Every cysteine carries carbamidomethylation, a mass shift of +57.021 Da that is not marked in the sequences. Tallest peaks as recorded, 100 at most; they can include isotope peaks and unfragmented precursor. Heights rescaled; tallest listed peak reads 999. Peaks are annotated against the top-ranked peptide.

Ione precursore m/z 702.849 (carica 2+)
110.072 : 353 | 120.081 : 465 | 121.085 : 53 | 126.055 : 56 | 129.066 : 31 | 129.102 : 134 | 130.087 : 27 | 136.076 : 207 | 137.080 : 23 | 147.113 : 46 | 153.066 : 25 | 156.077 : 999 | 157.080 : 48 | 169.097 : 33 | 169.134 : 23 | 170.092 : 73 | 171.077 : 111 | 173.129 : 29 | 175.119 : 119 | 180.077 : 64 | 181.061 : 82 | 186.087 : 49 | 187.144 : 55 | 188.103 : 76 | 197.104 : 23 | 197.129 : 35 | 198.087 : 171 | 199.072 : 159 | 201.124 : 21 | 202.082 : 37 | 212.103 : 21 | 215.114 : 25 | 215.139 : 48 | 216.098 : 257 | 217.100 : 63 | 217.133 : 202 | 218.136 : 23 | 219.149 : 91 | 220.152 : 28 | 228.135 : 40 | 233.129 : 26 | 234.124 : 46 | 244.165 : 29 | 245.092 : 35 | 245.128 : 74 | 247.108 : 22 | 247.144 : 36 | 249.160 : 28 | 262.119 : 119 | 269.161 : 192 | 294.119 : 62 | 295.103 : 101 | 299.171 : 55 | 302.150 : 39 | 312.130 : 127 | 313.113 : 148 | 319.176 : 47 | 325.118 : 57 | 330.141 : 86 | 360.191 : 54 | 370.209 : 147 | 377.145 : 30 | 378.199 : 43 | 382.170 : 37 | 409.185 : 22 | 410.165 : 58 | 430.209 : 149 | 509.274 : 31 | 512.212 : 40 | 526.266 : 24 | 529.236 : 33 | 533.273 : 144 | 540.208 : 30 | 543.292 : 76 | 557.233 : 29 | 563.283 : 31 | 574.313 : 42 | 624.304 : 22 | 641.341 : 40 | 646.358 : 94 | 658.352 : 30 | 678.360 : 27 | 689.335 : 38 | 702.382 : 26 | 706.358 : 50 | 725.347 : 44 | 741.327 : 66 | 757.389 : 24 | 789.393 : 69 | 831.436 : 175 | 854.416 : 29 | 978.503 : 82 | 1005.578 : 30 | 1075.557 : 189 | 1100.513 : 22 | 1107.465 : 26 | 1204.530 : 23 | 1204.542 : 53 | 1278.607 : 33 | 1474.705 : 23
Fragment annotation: immonium H (110.07); immonium F (120.08); immonium F isotope (121.09); immonium Y (136.08); immonium Y isotope (137.08); y1 (156.08); y1 isotope (157.08); int. GQ (186.09); int. TL-CO (187.14); a2 (188.10); int. TL-H2O (197.13); b2-H2O (198.09); b2-NH3 (199.07); int. SN (202.08); int. NP (212.10); int. TL (215.14); b2 (216.10); b2 isotope (217.10); int. PF-CO (217.13); int. PF-CO isotope (218.14); int. PF (245.13); y2 (269.16); int. GQL (299.17); a3 (302.15); b3-H2O (312.13); b3-NH3 (313.11); b3 (330.14); y3 (370.21); b4-H2O (409.19); b4-NH3 (410.17); int. PFGQ (430.21); y4 (533.27); int. PFGQL (543.29); b5-NH3 (557.23); y5 (646.36); int. PFGQLY (706.36); b7-H2O (741.33); y6-NH3 (757.39); y7 (831.44); b8-H2O (854.42); y8 (978.50); y9 (1075.56)
Possible sequences:
1) QSNPFGQLYTLH (0.99)
Explained intensity: 68%
Measured neutral mass: 1403.683 Da
Termini: one end was not made by the enzyme

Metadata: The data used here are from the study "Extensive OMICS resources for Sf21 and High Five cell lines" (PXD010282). The study's record names Spodoptera frugiperda and Trichoplusia ni. Sample details: strain: Sf21; material: cells; extract: tryptic peptides, high pH reversed-phase prefractionated; method: MaxQuant Andromeda peak list, HCD FTMS. Peptides were produced with trypsin as the protease. The peak lists were processed by MaxQuant, which moves fragments of known charge to their 1+ m/z.